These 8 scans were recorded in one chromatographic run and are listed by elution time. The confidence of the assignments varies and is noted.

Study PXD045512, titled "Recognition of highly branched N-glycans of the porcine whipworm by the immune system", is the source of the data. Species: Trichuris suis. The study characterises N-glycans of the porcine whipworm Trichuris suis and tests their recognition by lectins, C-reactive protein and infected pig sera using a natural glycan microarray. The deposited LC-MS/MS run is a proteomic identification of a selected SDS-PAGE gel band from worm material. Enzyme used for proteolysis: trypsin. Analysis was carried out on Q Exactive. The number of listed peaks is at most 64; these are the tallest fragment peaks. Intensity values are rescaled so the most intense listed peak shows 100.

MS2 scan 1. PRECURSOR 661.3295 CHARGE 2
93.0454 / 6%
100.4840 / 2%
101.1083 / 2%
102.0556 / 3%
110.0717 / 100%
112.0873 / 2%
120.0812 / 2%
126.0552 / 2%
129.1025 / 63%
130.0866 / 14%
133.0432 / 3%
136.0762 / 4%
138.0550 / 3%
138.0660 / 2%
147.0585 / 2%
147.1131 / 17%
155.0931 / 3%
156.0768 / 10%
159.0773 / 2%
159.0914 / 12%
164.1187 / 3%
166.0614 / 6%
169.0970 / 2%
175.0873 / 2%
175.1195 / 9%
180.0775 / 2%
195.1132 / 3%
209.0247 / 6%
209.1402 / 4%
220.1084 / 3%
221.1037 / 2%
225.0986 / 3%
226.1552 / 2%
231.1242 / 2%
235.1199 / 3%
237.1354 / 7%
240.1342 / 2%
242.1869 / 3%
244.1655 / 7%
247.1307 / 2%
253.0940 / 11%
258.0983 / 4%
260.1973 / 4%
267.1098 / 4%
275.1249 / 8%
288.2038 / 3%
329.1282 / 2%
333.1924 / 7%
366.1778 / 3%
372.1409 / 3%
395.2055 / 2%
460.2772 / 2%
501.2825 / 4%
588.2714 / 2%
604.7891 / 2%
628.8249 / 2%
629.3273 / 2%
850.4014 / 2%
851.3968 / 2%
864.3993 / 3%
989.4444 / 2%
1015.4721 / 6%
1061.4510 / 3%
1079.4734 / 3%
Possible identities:
  LKNDGM[+15.9949]GEAELK isolated at M+1	medium, 75%
Interpreted peaks:
93.0454 / 6% <?>
100.4840 / 2% <?>
101.1083 / 2% <imm. K>
102.0556 / 3% <imm. E>
110.0717 / 100% <?>
112.0873 / 2% <?>
120.0812 / 2% <?>
126.0552 / 2% <?>
129.1025 / 63% <y1-H2O>
130.0866 / 14% <y1-NH3>
133.0432 / 3% <?>
136.0762 / 4% <?>
138.0550 / 3% <?>
138.0660 / 2% <?>
147.0585 / 2% <?>
147.1131 / 17% <y1>
155.0931 / 3% <?>
156.0768 / 10% <?>
159.0773 / 2% <?>
159.0914 / 12% <?>
164.1187 / 3% <?>
166.0614 / 6% <?>
169.0970 / 2% <?>
175.0873 / 2% <?>
175.1195 / 9% <?>
180.0775 / 2% <?>
195.1132 / 3% <?>
209.0247 / 6% <?>
209.1402 / 4% <?>
220.1084 / 3% <?>
221.1037 / 2% <?>
225.0986 / 3% <?>
226.1552 / 2% <?>
231.1242 / 2% <?>
235.1199 / 3% <?>
237.1354 / 7% <?>
240.1342 / 2% <?>
242.1869 / 3% <b2>
244.1655 / 7% <?>
247.1307 / 2% <?>
253.0940 / 11% <?>
258.0983 / 4% <?>
260.1973 / 4% <y2>
267.1098 / 4% <?>
275.1249 / 8% <?>
288.2038 / 3% <?>
329.1282 / 2% <?>
333.1924 / 7% <?>
366.1778 / 3% <?>
372.1409 / 3% <?>
395.2055 / 2% <?>
460.2772 / 2% <y4>
501.2825 / 4% <?>
588.2714 / 2% <?>
604.7891 / 2% <?>
628.8249 / 2% <precursor-CH4SO++>
629.3273 / 2% <precursor-CH4SO++ M+1>
850.4014 / 2% <y8>
851.3968 / 2% <?>
864.3993 / 3% <?>
989.4444 / 2% <?>
1015.4721 / 6% <y10-CH4SO>
1061.4510 / 3% <b10>
1079.4734 / 3% <y10>

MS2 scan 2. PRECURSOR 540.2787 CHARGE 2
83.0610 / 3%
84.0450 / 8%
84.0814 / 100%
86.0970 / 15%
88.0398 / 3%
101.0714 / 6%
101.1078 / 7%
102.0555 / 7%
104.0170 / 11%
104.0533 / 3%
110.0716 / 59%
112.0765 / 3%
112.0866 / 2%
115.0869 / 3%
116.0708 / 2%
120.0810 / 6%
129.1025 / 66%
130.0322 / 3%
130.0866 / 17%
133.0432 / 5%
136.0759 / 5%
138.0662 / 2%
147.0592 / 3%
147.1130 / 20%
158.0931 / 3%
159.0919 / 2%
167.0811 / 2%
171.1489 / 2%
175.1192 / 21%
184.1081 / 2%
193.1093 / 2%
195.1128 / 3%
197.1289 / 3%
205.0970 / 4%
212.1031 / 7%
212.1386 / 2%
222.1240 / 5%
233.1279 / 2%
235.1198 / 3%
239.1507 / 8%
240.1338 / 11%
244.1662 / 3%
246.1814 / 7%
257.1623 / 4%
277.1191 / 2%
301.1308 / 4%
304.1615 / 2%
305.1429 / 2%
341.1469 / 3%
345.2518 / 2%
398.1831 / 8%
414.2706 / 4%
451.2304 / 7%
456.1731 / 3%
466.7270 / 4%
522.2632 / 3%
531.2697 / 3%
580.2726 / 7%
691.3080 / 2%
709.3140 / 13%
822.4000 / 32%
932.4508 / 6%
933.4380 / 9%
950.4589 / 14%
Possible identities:
  KQLEEFER isolated at M+1	high, 99%
Interpreted peaks:
83.0610 / 3% <?>
84.0450 / 8% <imm. E-H2O>
84.0814 / 100% <imm. K-NH3>
86.0970 / 15% <imm. L/I>
88.0398 / 3% <?>
101.0714 / 6% <imm. Q>
101.1078 / 7% <a1>
102.0555 / 7% <imm. E>
104.0170 / 11% <?>
104.0533 / 3% <?>
110.0716 / 59% <?>
112.0765 / 3% <?>
112.0866 / 2% <imm. R-NH3>
115.0869 / 3% <?>
116.0708 / 2% <?>
120.0810 / 6% <imm. F>
129.1025 / 66% <?>
130.0322 / 3% <?>
130.0866 / 17% <?>
133.0432 / 5% <?>
136.0759 / 5% <?>
138.0662 / 2% <?>
147.0592 / 3% <?>
147.1130 / 20% <?>
158.0931 / 3% <y1-NH3>
159.0919 / 2% <?>
167.0811 / 2% <?>
171.1489 / 2% <?>
175.1192 / 21% <y1>
184.1081 / 2% <?>
193.1093 / 2% <?>
195.1128 / 3% <?>
197.1289 / 3% <?>
205.0970 / 4% <?>
212.1031 / 7% <?>
212.1386 / 2% <?>
222.1240 / 5% <?>
233.1279 / 2% <?>
235.1198 / 3% <?>
239.1507 / 8% <b2-H2O>
240.1338 / 11% <b2-NH3>
244.1662 / 3% <?>
246.1814 / 7% <?>
257.1623 / 4% <b2>
277.1191 / 2% <?>
301.1308 / 4% <?>
304.1615 / 2% <y2>
305.1429 / 2% <?>
341.1469 / 3% <?>
345.2518 / 2% <?>
398.1831 / 8% <?>
414.2706 / 4% <?>
451.2304 / 7% <y3>
456.1731 / 3% <?>
466.7270 / 4% <y7-H2O++>
522.2632 / 3% <?>
531.2697 / 3% <precursor-NH3++>
580.2726 / 7% <y4>
691.3080 / 2% <y5-H2O>
709.3140 / 13% <y5>
822.4000 / 32% <y6>
932.4508 / 6% <y7-H2O>
933.4380 / 9% <y7-NH3>
950.4589 / 14% <y7>

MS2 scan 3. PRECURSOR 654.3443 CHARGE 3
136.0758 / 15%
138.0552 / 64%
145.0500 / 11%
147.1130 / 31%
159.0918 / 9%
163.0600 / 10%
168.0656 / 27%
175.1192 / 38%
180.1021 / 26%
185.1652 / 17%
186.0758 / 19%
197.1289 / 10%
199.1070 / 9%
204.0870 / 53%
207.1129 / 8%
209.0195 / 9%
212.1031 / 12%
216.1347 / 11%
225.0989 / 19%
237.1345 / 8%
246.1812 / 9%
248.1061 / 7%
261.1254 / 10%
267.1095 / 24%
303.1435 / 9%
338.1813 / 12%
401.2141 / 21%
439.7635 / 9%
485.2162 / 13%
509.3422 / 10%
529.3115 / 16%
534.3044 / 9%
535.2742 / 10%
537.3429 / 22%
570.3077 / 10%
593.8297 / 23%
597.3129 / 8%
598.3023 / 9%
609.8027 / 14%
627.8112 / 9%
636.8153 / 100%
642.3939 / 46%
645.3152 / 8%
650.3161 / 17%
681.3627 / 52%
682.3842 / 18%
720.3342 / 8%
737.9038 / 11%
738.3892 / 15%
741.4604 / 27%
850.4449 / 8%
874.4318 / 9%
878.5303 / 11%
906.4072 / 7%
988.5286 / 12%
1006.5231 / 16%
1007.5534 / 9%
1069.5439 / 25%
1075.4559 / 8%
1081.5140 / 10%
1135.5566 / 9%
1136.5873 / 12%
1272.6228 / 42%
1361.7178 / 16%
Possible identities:
  LM[+15.9949]SHLPQEEHVIKPER isolated at M+2	high, 99%
Interpreted peaks:
136.0758 / 15% <?>
138.0552 / 64% <?>
145.0500 / 11% <?>
147.1130 / 31% <?>
159.0918 / 9% <?>
163.0600 / 10% <?>
168.0656 / 27% <?>
175.1192 / 38% <y1>
180.1021 / 26% <?>
185.1652 / 17% <?>
186.0758 / 19% <?>
197.1289 / 10% <b2-CH4SO>
199.1070 / 9% <?>
204.0870 / 53% <?>
207.1129 / 8% <?>
209.0195 / 9% <?>
212.1031 / 12% <?>
216.1347 / 11% <?>
225.0989 / 19% <?>
237.1345 / 8% <?>
246.1812 / 9% <?>
248.1061 / 7% <?>
261.1254 / 10% <b2>
267.1095 / 24% <?>
303.1435 / 9% <?>
338.1813 / 12% <SHL internal>
401.2141 / 21% <y3>
439.7635 / 9% <y7++>
485.2162 / 13% <b4>
509.3422 / 10% <?>
529.3115 / 16% <y4>
534.3044 / 9% <b5-CH4SO>
535.2742 / 10% <?>
537.3429 / 22% <?>
570.3077 / 10% <a5>
593.8297 / 23% <?>
597.3129 / 8% <?>
598.3023 / 9% <b5>
609.8027 / 14% <?>
627.8112 / 9% <?>
636.8153 / 100% <?>
642.3939 / 46% <y5>
645.3152 / 8% <?>
650.3161 / 17% <b11-H2O++>
681.3627 / 52% <y11++>
682.3842 / 18% <?>
720.3342 / 8% <PQEEHV internal>
737.9038 / 11% <y12++>
738.3892 / 15% <?>
741.4604 / 27% <y6>
850.4449 / 8% <?>
874.4318 / 9% <?>
878.5303 / 11% <?>
906.4072 / 7% <?>
988.5286 / 12% <?>
1006.5231 / 16% <?>
1007.5534 / 9% <y8>
1069.5439 / 25% <?>
1075.4559 / 8% <?>
1081.5140 / 10% <?>
1135.5566 / 9% <?>
1136.5873 / 12% <?>
1272.6228 / 42% <?>
1361.7178 / 16% <y11>

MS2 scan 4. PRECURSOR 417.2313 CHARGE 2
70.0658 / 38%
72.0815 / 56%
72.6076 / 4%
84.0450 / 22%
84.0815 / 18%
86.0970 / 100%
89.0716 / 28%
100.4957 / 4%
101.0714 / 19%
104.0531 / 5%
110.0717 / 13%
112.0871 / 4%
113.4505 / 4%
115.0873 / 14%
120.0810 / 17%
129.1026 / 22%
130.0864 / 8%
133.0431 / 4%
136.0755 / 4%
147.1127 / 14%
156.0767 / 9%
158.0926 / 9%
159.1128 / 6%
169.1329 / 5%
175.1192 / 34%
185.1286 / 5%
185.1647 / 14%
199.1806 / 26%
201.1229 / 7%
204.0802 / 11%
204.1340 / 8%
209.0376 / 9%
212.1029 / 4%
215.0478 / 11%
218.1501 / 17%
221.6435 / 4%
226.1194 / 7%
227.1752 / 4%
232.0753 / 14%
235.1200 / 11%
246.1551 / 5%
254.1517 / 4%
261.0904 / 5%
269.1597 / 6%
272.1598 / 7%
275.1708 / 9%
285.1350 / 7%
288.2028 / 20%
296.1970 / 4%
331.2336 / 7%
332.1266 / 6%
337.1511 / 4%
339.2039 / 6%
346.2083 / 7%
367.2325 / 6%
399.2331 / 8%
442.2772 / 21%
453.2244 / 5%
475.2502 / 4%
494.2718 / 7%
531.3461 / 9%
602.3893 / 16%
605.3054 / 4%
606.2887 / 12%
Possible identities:
  LIMEAAGK isolated at M+1	fairly high, 90%
Interpreted peaks:
70.0658 / 38% <?>
72.0815 / 56% <?>
72.6076 / 4% <?>
84.0450 / 22% <imm. E-H2O>
84.0815 / 18% <imm. K-NH3>
86.0970 / 100% <imm. L/I>
89.0716 / 28% <?>
100.4957 / 4% <?>
101.0714 / 19% <?>
104.0531 / 5% <imm. M>
110.0717 / 13% <?>
112.0871 / 4% <?>
113.4505 / 4% <?>
115.0873 / 14% <?>
120.0810 / 17% <?>
129.1026 / 22% <y1-H2O>
130.0864 / 8% <y1-NH3>
133.0431 / 4% <?>
136.0755 / 4% <?>
147.1127 / 14% <y1>
156.0767 / 9% <?>
158.0926 / 9% <?>
159.1128 / 6% <?>
169.1329 / 5% <?>
175.1192 / 34% <?>
185.1286 / 5% <?>
185.1647 / 14% <?>
199.1806 / 26% <a2>
201.1229 / 7% <?>
204.0802 / 11% <?>
204.1340 / 8% <y2>
209.0376 / 9% <?>
212.1029 / 4% <?>
215.0478 / 11% <?>
218.1501 / 17% <?>
221.6435 / 4% <?>
226.1194 / 7% <?>
227.1752 / 4% <b2>
232.0753 / 14% <?>
235.1200 / 11% <?>
246.1551 / 5% <?>
254.1517 / 4% <?>
261.0904 / 5% <?>
269.1597 / 6% <?>
272.1598 / 7% <?>
275.1708 / 9% <y3>
285.1350 / 7% <?>
288.2028 / 20% <?>
296.1970 / 4% <?>
331.2336 / 7% <?>
332.1266 / 6% <MEA internal>
337.1511 / 4% <?>
339.2039 / 6% <?>
346.2083 / 7% <y4>
367.2325 / 6% <?>
399.2331 / 8% <?>
442.2772 / 21% <?>
453.2244 / 5% <?>
475.2502 / 4% <y5>
494.2718 / 7% <?>
531.3461 / 9% <?>
602.3893 / 16% <?>
605.3054 / 4% <?>
606.2887 / 12% <y6>

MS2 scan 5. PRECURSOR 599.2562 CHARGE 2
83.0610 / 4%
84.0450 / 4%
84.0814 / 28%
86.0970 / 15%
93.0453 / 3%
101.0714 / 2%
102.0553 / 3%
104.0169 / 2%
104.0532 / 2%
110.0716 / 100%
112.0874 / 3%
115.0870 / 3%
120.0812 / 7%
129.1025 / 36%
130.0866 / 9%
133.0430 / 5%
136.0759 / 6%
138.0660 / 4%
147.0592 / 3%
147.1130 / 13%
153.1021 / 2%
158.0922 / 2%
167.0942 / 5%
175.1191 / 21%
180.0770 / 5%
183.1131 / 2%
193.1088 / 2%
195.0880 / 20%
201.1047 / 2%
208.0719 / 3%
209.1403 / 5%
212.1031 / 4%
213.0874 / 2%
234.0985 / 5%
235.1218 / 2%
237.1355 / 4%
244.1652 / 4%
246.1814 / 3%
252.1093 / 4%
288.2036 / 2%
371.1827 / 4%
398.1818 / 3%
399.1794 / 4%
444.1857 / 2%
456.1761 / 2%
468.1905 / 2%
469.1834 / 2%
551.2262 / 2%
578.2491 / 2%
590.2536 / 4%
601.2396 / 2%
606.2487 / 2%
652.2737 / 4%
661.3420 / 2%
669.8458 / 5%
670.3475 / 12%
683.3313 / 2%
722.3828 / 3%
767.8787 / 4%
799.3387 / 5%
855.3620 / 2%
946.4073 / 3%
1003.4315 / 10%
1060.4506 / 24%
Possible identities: unidentified

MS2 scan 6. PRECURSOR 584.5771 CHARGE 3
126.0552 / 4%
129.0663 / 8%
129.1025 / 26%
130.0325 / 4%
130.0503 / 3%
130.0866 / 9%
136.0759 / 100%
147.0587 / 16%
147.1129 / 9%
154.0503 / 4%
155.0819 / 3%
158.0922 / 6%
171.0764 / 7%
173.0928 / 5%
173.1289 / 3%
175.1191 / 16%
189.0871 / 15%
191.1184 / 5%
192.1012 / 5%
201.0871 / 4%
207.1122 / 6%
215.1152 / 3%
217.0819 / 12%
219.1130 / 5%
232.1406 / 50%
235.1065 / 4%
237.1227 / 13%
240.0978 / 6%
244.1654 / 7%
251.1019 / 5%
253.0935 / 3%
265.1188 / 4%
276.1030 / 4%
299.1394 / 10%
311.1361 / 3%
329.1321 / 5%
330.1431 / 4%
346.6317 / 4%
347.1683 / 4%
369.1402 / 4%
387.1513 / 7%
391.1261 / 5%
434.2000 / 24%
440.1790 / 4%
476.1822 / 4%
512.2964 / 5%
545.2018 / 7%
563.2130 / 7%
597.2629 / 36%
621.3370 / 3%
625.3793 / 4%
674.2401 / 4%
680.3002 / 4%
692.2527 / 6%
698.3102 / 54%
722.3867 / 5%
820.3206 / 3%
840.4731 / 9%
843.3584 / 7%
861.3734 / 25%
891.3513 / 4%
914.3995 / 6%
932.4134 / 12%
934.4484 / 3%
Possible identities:
  SEC[+71.0371]TAEQAYTYSDGR	fairly high, 90%
Interpreted peaks:
126.0552 / 4% <?>
129.0663 / 8% <?>
129.1025 / 26% <?>
130.0325 / 4% <?>
130.0503 / 3% <?>
130.0866 / 9% <?>
136.0759 / 100% <imm. Y>
147.0587 / 16% <?>
147.1129 / 9% <?>
154.0503 / 4% <?>
155.0819 / 3% <TA-H2O internal>
158.0922 / 6% <y1-NH3>
171.0764 / 7% <?>
173.0928 / 5% <TA internal>
173.1289 / 3% <?>
175.1191 / 16% <y1>
189.0871 / 15% <a2>
191.1184 / 5% <?>
192.1012 / 5% <?>
201.0871 / 4% <AE internal>
207.1122 / 6% <AY-CO internal>
215.1152 / 3% <y2-NH3>
217.0819 / 12% <b2>
219.1130 / 5% <?>
232.1406 / 50% <y2>
235.1065 / 4% <AY internal>
237.1227 / 13% <YT-CO internal>
240.0978 / 6% <?>
244.1654 / 7% <?>
251.1019 / 5% <YS internal>
253.0935 / 3% <?>
265.1188 / 4% <YT internal>
276.1030 / 4% <C[+71.0371]T internal>
299.1394 / 10% <?>
311.1361 / 3% <?>
329.1321 / 5% <?>
330.1431 / 4% <y3-NH3>
346.6317 / 4% <?>
347.1683 / 4% <y3>
369.1402 / 4% <?>
387.1513 / 7% <?>
391.1261 / 5% <b3>
434.2000 / 24% <y4>
440.1790 / 4% <?>
476.1822 / 4% <EC[+71.0371]TA internal>
512.2964 / 5% <?>
545.2018 / 7% <b5-H2O>
563.2130 / 7% <b5>
597.2629 / 36% <y5>
621.3370 / 3% <?>
625.3793 / 4% <?>
674.2401 / 4% <b6-H2O>
680.3002 / 4% <y6-H2O>
692.2527 / 6% <b6>
698.3102 / 54% <y6>
722.3867 / 5% <?>
820.3206 / 3% <b7>
840.4731 / 9% <?>
843.3584 / 7% <y7-H2O>
861.3734 / 25% <y7>
891.3513 / 4% <b8>
914.3995 / 6% <y8-H2O>
932.4134 / 12% <y8>
934.4484 / 3% <?>

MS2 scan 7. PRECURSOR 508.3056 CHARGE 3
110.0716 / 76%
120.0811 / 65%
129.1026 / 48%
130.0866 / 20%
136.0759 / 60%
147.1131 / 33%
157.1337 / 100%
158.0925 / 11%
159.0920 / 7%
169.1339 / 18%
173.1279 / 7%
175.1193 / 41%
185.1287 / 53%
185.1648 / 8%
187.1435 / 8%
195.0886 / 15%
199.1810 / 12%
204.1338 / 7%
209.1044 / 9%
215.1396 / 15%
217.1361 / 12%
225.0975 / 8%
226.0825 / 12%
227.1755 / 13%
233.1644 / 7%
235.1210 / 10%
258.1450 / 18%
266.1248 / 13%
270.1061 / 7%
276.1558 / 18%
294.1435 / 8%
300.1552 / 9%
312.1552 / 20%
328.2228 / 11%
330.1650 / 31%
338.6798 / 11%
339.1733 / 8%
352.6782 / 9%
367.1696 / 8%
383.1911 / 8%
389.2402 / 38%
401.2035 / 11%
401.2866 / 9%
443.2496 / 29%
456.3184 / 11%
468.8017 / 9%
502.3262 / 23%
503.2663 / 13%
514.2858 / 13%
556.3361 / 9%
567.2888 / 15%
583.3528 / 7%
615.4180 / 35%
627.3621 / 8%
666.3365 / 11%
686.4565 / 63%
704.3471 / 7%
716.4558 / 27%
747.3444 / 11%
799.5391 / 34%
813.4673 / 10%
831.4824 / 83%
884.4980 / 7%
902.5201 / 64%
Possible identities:
  QNLTAGHIATIIIR isolated at M+2	high, 99%
Interpreted peaks:
110.0716 / 76% <imm. H>
120.0811 / 65% <?>
129.1026 / 48% <?>
130.0866 / 20% <?>
136.0759 / 60% <?>
147.1131 / 33% <?>
157.1337 / 100% <?>
158.0925 / 11% <y1-NH3>
159.0920 / 7% <?>
169.1339 / 18% <?>
173.1279 / 7% <?>
175.1193 / 41% <y1>
185.1287 / 53% <?>
185.1648 / 8% <?>
187.1435 / 8% <?>
195.0886 / 15% <?>
199.1810 / 12% <?>
204.1338 / 7% <?>
209.1044 / 9% <?>
215.1396 / 15% <?>
217.1361 / 12% <?>
225.0975 / 8% <b2-H2O>
226.0825 / 12% <b2-NH3>
227.1755 / 13% <?>
233.1644 / 7% <?>
235.1210 / 10% <?>
258.1450 / 18% <?>
266.1248 / 13% <AGH internal>
270.1061 / 7% <?>
276.1558 / 18% <?>
294.1435 / 8% <?>
300.1552 / 9% <?>
312.1552 / 20% <?>
328.2228 / 11% <TII internal>
330.1650 / 31% <?>
338.6798 / 11% <?>
339.1733 / 8% <?>
352.6782 / 9% <b7-H2O++>
367.1696 / 8% <TAGH internal>
383.1911 / 8% <?>
389.2402 / 38% <y11+++>
401.2035 / 11% <?>
401.2866 / 9% <y3>
443.2496 / 29% <?>
456.3184 / 11% <?>
468.8017 / 9% <y8++>
502.3262 / 23% <?>
503.2663 / 13% <?>
514.2858 / 13% <?>
556.3361 / 9% <?>
567.2888 / 15% <b6-H2O>
583.3528 / 7% <y11++>
615.4180 / 35% <y5>
627.3621 / 8% <?>
666.3365 / 11% <?>
686.4565 / 63% <y6>
704.3471 / 7% <b7-H2O>
716.4558 / 27% <?>
747.3444 / 11% <?>
799.5391 / 34% <y7>
813.4673 / 10% <?>
831.4824 / 83% <?>
884.4980 / 7% <?>
902.5201 / 64% <?>

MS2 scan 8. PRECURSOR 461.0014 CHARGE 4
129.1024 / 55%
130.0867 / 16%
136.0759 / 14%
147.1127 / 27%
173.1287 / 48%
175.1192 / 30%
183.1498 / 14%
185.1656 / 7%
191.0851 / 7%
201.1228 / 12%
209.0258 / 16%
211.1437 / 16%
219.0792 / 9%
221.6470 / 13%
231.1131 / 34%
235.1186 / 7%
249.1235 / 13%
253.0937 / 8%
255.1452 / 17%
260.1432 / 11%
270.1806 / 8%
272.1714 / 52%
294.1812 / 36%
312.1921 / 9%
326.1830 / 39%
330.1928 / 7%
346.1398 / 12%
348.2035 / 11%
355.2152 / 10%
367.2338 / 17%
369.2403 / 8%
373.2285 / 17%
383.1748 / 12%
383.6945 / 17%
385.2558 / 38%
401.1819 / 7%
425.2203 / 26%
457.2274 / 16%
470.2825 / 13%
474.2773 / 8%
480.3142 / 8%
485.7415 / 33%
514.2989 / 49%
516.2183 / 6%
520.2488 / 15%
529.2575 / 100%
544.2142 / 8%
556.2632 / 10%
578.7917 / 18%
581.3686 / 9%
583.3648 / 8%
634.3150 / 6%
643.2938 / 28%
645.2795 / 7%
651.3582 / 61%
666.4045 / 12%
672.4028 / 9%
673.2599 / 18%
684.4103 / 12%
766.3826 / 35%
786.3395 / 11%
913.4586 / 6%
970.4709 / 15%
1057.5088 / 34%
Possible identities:
  MKLPLTVSGFDHEIPR isolated at M+1	high, 99%
Interpreted peaks:
129.1024 / 55% <?>
130.0867 / 16% <?>
136.0759 / 14% <?>
147.1127 / 27% <?>
173.1287 / 48% <TV-CO internal>
175.1192 / 30% <y1>
183.1498 / 14% <LP-CO internal>
185.1656 / 7% <?>
191.0851 / 7% <?>
201.1228 / 12% <TV internal>
209.0258 / 16% <?>
211.1437 / 16% <LP internal>
219.0792 / 9% <?>
221.6470 / 13% <?>
231.1131 / 34% <?>
235.1186 / 7% <?>
249.1235 / 13% <?>
253.0937 / 8% <DH internal>
255.1452 / 17% <y2-NH3>
260.1432 / 11% <b2>
270.1806 / 8% <?>
272.1714 / 52% <y2>
294.1812 / 36% <PLT-H2O internal>
312.1921 / 9% <PLT internal>
326.1830 / 39% <y5++>
330.1928 / 7% <?>
346.1398 / 12% <?>
348.2035 / 11% <?>
355.2152 / 10% <b3-H2O>
367.2338 / 17% <?>
369.2403 / 8% <?>
373.2285 / 17% <b3>
383.1748 / 12% <?>
383.6945 / 17% <y6++>
385.2558 / 38% <y3>
401.1819 / 7% <?>
425.2203 / 26% <?>
457.2274 / 16% <y7++>
470.2825 / 13% <b4>
474.2773 / 8% <?>
480.3142 / 8% <?>
485.7415 / 33% <y8++>
514.2989 / 49% <y4>
516.2183 / 6% <?>
520.2488 / 15% <y9-H2O++>
529.2575 / 100% <y9++>
544.2142 / 8% <?>
556.2632 / 10% <?>
578.7917 / 18% <y10++>
581.3686 / 9% <?>
583.3648 / 8% <b5>
634.3150 / 6% <?>
643.2938 / 28% <?>
645.2795 / 7% <?>
651.3582 / 61% <y5>
666.4045 / 12% <b6-H2O>
672.4028 / 9% <?>
673.2599 / 18% <?>
684.4103 / 12% <b6>
766.3826 / 35% <y6>
786.3395 / 11% <?>
913.4586 / 6% <y7>
970.4709 / 15% <y8>
1057.5088 / 34% <y9>